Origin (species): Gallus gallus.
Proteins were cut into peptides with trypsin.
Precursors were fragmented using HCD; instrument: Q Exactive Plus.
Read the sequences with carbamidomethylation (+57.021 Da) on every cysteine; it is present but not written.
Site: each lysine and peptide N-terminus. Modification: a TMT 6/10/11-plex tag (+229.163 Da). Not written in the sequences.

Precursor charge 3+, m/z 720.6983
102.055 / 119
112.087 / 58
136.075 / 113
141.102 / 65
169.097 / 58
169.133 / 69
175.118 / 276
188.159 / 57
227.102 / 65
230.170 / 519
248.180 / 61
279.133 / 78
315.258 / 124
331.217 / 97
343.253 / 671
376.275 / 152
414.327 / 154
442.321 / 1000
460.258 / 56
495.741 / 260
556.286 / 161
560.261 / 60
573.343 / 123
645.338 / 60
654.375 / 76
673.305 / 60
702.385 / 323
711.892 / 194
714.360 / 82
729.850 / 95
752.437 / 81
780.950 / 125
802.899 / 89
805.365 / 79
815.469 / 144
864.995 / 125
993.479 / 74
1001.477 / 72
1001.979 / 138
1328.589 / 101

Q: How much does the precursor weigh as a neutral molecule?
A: With 1.00728 as the proton mass, (m/z − 1.00728) × 3 = 2159.073 Da.

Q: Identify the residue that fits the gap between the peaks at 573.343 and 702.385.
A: The gap amounts to 129.042; the matching residue is glutamate (E) at residue mass 129.043.

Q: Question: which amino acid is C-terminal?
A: Arginine (R)

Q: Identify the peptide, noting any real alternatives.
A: TLEELPEEYRDFYAR 99%

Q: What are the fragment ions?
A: 175.12 is y1, 556.29 is y4, 495.74 is y7^2+, 560.26 is y8^2+, 673.31 is y10^2+, 729.85 is y11^2+, 331.22 is b1, 573.34 is b3, 702.39 is b4, 815.47 is b5, 802.90 is b11^2+, 993.48 is b14^2+, 1328.59 is y10-17, 102.06 is E immonium, 112.09 is R-17 immonium, 136.08 is Y immonium, 230.17 is intact tag

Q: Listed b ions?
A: b1, b3, b4, b5, b11 and b14.

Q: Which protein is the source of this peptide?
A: tRNA wybutosine-synthesizing protein 5 (TYW5, E1C7T6), residues 288 to 302.

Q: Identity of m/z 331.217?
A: The peak at m/z 331.217 is b1: the first residue (T), charge 1+.

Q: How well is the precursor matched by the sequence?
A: Using the theoretical m/z of 720.6985, one obtains an error of -0.3 ppm.